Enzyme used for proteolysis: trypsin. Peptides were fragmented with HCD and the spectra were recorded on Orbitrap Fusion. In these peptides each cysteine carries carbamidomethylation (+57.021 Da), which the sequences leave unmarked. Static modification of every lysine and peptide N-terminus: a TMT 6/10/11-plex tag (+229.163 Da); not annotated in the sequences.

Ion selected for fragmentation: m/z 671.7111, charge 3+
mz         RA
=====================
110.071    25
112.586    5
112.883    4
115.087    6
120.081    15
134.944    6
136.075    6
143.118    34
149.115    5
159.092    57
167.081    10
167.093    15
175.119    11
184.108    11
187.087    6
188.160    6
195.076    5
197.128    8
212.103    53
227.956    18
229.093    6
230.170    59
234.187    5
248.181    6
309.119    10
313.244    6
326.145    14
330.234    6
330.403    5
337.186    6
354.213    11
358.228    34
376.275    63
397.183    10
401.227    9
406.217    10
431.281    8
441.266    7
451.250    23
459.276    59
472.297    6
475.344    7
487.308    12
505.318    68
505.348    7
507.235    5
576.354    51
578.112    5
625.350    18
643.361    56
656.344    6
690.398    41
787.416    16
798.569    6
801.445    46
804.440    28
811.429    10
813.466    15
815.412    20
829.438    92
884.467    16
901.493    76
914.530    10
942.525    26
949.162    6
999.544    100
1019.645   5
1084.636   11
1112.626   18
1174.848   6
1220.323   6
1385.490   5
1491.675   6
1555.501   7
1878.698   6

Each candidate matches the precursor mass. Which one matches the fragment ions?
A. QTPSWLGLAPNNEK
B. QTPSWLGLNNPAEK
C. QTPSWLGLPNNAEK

Answer: C
The matched b and y ions number 11 for A, 12 for B and 14 for C.

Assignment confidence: 0.99
Marked peaks: y1 at 376.28, y2 at 505.32, y3 at 576.35, y4 at 690.40, y5 at 804.44, y6 at 901.49, y6^2+ at 451.25, b1 at 358.23, b2 at 459.28, b4 at 643.36, b5 at 829.44, b6 at 942.53, b7 at 999.54, b8 at 1112.63, y2-H2O at 487.31, y4-NH3^2+ at 337.19, y5-NH3 at 787.42, y6-NH3 at 884.47, b2-H2O at 441.27, b4-H2O at 625.35, b5-H2O at 811.43, a1 at 330.23, a2 at 431.28, a5 at 801.45, a6 at 914.53, a8 at 1084.64, internal-PN-CO at 184.11, internal-PN at 212.10, internal-NN at 229.09, internal-PNN at 326.15, internal-PNNA at 397.18, W immonium at 159.09, intact tag at 230.17